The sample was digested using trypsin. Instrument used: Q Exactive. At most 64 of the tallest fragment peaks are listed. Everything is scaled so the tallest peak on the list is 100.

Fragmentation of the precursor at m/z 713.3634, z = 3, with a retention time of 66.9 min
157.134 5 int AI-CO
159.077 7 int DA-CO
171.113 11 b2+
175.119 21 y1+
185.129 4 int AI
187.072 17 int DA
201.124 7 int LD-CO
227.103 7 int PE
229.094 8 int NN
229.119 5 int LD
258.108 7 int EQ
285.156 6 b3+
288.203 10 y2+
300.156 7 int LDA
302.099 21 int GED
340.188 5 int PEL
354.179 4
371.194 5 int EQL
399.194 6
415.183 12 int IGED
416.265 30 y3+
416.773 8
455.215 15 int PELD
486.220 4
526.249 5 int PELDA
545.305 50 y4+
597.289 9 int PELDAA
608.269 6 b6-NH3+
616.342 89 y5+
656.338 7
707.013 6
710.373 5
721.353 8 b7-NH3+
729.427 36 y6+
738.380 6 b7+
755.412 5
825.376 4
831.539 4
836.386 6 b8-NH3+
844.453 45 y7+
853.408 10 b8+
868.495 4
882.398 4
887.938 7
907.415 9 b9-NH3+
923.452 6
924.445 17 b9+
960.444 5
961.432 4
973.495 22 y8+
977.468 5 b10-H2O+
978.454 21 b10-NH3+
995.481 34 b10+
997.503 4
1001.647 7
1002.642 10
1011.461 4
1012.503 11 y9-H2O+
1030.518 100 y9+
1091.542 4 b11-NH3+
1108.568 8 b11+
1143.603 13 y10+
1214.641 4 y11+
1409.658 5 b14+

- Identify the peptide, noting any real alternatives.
  1. GLNNPELDAAIGEDLAEQLR | 99%

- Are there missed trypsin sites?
  Zero.

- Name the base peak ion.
  The peak at m/z 1030.518 is the ion y9+, which here means the last 9 residues (GEDLAEQLR), charge 1+.

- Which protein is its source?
  Peptide chain release factor 3 (prfC, Q7MZN3), residues 209 to 228.